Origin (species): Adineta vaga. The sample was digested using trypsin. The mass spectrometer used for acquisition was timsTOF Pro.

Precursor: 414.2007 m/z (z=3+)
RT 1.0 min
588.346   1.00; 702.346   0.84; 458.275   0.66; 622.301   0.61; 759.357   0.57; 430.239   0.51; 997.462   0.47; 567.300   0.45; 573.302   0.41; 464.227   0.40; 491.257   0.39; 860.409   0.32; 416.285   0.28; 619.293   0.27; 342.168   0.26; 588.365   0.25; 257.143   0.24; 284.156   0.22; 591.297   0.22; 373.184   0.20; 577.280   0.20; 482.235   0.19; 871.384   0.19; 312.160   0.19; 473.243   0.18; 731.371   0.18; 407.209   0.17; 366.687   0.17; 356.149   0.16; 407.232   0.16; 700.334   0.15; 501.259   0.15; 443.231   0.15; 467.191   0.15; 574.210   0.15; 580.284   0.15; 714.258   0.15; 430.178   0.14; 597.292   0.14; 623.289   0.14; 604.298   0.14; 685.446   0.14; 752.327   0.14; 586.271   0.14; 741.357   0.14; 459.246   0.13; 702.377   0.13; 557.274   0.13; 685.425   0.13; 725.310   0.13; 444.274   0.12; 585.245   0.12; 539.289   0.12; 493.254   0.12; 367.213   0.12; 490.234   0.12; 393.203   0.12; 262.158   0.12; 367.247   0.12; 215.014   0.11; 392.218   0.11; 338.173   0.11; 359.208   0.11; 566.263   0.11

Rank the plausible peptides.
* SGVHTHMTNTR	0.99

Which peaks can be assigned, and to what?
y5 = 622.301 | y6 = 759.357 | y8 = 997.462 | b5-H2O = 464.227 | y4 = 491.257 | y7 = 860.409 | b6 = 619.293 | a6 = 591.297 | y3-NH3 = 373.184 | y10^2+ = 577.280 | b5 = 482.235 | y4-H2O = 473.243 | y8-H2O^2+ = 490.234